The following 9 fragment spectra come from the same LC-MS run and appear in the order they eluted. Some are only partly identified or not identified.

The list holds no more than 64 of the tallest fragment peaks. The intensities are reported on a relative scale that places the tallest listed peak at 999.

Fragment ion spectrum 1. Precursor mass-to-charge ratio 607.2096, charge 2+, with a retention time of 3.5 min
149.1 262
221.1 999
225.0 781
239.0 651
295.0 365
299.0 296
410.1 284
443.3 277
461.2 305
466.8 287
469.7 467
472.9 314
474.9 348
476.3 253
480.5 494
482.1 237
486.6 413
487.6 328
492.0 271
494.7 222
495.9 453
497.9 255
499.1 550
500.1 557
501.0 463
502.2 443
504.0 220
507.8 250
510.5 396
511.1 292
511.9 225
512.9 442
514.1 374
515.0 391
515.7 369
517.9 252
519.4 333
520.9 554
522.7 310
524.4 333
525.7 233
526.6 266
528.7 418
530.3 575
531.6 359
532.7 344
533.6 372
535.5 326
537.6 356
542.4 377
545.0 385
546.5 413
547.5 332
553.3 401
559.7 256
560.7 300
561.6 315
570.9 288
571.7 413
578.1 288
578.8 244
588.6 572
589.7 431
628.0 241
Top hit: no confident match
Measured neutral mass: 1212.405 Da

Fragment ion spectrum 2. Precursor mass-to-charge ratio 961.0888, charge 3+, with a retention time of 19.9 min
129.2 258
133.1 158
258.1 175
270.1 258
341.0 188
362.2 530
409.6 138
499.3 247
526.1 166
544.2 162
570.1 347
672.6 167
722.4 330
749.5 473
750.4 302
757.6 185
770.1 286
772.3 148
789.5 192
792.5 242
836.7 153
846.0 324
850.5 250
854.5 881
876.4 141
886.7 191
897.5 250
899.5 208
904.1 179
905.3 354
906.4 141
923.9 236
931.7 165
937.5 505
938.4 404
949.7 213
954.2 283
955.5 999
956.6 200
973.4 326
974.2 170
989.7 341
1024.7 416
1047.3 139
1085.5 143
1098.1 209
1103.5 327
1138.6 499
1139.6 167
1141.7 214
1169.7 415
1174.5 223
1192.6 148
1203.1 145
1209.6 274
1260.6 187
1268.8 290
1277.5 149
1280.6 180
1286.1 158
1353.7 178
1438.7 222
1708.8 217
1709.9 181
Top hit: unidentified
Measured neutral mass: 2880.245 Da

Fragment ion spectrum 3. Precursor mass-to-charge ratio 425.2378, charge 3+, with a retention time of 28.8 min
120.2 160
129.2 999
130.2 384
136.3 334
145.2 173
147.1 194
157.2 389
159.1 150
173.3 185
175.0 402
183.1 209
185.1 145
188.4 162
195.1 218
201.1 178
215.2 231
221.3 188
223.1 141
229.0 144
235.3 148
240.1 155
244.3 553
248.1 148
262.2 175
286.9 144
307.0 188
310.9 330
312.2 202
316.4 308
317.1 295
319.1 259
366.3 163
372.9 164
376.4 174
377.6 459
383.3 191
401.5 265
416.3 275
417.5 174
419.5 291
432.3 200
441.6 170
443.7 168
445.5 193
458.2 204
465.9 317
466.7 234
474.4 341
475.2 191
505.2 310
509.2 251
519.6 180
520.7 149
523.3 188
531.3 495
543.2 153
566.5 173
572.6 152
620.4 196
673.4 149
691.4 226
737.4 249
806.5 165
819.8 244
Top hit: unknown
Measured neutral mass: 1272.692 Da

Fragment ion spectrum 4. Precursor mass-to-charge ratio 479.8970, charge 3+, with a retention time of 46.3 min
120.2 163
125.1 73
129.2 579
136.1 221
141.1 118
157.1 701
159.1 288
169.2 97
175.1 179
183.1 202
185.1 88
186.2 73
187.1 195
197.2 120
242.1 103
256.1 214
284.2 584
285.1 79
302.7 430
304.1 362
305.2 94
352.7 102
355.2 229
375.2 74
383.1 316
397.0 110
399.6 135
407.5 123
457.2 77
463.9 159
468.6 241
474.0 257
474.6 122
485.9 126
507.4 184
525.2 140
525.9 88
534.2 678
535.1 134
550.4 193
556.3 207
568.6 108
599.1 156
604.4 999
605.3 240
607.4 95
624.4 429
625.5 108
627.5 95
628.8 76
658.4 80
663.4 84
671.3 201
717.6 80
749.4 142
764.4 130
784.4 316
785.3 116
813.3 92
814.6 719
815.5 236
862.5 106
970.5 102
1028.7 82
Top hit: AIGEPWLDHDER, 99%
Measured neutral mass: 1436.669 Da
Peak identities:
mz,ion
175.1,y(1)
304.1,y(2)
556.3,y(4)
671.3,y(5)
784.4,y(6)
970.5,y(7)
485.9,y(7)^2+
534.2,y(8)^2+
599.1,y(9)^2+
627.5,y(10)^2+
185.1,b(2)
242.1,b(3)
749.4,b(7)-H2O
375.2,b(7)-H2O^2+
157.1,a(2) or y(1)-H2O
474.0,precursor-H2O^3+
159.1,immonium W
785.3,y(6) iso1

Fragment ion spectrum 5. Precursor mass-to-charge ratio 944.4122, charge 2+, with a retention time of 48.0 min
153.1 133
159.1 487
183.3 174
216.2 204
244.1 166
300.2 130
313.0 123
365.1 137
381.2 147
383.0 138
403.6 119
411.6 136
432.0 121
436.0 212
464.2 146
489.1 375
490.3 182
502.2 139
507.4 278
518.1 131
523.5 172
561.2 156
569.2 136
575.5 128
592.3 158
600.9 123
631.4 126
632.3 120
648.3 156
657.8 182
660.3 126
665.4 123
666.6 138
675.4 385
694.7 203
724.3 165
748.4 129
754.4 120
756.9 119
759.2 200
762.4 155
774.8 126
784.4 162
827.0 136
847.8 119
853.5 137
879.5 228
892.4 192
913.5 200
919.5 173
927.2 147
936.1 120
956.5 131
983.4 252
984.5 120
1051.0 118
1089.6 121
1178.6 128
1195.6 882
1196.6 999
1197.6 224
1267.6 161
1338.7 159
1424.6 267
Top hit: GYGWSAAPDSGSGENAYAK, 40%; something else, 60%
Measured neutral mass: 1886.810 Da
Peak identities:
mz,ion
381.2,y(3)
983.4,y(10)
1195.6,y(12)
1424.6,y(15)
464.2,b(4)
675.4,b(7)-H2O
436.0,a(4)
665.4,a(7)
762.4,a(8)
159.1,immonium W
984.5,y(10) iso1

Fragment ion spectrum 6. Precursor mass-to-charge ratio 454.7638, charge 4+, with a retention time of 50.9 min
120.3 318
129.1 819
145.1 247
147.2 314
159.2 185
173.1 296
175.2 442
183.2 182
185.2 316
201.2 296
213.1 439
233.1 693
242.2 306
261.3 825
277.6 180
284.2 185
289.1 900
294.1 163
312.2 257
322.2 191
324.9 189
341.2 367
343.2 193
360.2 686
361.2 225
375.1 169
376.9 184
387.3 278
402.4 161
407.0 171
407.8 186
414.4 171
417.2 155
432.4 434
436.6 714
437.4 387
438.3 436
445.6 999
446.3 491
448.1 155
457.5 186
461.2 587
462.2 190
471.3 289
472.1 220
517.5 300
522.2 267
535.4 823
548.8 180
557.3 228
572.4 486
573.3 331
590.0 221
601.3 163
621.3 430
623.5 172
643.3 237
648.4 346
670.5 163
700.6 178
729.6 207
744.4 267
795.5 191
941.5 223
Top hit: LKKPDFIVITAETAGGR, 98%
Measured neutral mass: 1815.026 Da
Peak identities:
mz,ion
175.2,y(1)
289.1,y(3)
145.1,y(3)^2+
360.2,y(4)
461.2,y(5)
438.3,y(9)^2+
242.2,b(2)
941.5,b(8)
471.3,b(8)^2+
343.2,y(4)-NH3
361.2,y(4) iso1
462.2,y(5) iso1

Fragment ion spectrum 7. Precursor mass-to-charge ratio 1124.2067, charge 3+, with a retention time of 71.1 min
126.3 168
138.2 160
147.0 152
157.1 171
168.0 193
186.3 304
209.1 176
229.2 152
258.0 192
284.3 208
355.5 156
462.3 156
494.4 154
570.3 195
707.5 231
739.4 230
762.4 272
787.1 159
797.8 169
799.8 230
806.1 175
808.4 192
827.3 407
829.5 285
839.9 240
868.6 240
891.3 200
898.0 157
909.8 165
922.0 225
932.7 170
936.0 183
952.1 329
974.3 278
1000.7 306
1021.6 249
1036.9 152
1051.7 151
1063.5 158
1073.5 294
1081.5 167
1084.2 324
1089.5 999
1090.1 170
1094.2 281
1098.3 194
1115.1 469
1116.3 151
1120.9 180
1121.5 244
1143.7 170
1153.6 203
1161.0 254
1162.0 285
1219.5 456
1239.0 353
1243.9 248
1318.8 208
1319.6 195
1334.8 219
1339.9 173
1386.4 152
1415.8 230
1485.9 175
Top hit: unassigned
Measured neutral mass: 3369.598 Da

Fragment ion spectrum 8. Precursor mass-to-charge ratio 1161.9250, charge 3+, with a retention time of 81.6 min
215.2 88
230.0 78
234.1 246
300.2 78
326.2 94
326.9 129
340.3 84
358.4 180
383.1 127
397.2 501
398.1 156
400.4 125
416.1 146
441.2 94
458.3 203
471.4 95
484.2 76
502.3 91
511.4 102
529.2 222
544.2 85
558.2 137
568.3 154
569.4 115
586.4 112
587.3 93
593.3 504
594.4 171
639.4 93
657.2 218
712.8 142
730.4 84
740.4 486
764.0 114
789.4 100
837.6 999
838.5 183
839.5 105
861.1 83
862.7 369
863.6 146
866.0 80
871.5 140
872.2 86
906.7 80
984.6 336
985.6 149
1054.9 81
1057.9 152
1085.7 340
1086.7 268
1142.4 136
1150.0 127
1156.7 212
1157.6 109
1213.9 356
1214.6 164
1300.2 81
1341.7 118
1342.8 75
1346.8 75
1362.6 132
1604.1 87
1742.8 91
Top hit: not identified
Measured neutral mass: 3482.753 Da

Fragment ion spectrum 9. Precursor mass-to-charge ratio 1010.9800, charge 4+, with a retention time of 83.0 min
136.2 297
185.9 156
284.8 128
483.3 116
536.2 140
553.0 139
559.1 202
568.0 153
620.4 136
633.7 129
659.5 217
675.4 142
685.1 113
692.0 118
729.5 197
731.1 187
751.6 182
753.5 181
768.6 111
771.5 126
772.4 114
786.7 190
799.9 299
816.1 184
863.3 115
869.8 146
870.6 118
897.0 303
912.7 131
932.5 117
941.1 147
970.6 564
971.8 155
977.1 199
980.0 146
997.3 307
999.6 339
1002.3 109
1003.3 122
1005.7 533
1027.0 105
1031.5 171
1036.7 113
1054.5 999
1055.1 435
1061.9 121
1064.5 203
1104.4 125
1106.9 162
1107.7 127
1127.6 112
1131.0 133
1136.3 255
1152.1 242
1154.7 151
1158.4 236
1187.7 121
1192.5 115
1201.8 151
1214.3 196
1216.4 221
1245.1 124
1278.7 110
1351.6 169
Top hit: unknown
Measured neutral mass: 4039.891 Da

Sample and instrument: Origin (species): Methylorubrum extorquens PA1. The sample: strain: PA1; material: bacterial cells; setting: in planta (Arabidopsis thaliana phyllosphere). Digested with trypsin. Setup: Orbitrap Fusion, HCD. The fragment scans are low resolution (about ±0.5 m/z).